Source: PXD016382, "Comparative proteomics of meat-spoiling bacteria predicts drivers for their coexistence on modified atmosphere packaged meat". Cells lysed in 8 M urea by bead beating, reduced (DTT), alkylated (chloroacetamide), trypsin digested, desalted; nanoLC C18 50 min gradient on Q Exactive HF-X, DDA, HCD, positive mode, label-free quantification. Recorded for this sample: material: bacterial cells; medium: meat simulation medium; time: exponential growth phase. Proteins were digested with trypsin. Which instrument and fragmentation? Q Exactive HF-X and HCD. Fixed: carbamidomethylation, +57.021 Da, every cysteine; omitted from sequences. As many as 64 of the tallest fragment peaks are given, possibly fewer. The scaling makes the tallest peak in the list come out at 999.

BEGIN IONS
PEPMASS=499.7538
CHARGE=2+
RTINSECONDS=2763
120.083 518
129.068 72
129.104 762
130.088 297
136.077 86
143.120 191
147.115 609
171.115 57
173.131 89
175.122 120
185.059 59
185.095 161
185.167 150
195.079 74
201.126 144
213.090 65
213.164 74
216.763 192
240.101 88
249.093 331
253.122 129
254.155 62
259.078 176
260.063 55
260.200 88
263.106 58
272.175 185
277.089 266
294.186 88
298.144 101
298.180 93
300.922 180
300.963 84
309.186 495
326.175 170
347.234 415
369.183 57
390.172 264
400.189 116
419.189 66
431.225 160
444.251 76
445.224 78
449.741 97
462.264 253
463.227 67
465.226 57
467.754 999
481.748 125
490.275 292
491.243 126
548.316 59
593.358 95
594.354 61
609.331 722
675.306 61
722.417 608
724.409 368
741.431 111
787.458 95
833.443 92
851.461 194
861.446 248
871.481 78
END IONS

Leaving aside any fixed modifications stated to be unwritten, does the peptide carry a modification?
Yes, specifically oxidation on M1.

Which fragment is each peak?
[(147.115, "y_1 +K"), (260.200, "y_2 +L"), (347.234, "y_3 +S"), (462.264, "y_4 +D"), (609.331, "y_5 +F"), (722.417, "y_6 +L"), (851.461, "y_7 +E"), (277.089, "b_2 +M[Oxidation]E"), (390.172, "b_3 +L"), (129.104, "y_1-H2O"), (130.088, "y_1-NH3"), (444.251, "y_4-H2O"), (833.443, "y_7-H2O"), (213.090, "b_2-CH4SO"), (259.078, "b_2-H2O"), (326.175, "b_3-CH4SO"), (675.306, "b_6-CH4SO"), (249.093, "a_2"), (467.754, "precursor-CH4SO++"), (491.243, "precursor-NH3++"), (173.131, "internal SL-CO"), (201.126, "internal SL"), (263.106, "internal FD"), (463.227, "internal LFDS"), (120.083, "Imm-F")]

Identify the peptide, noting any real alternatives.
M[Oxidation]ELFDSLK [99%]

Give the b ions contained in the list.
b2 and b3.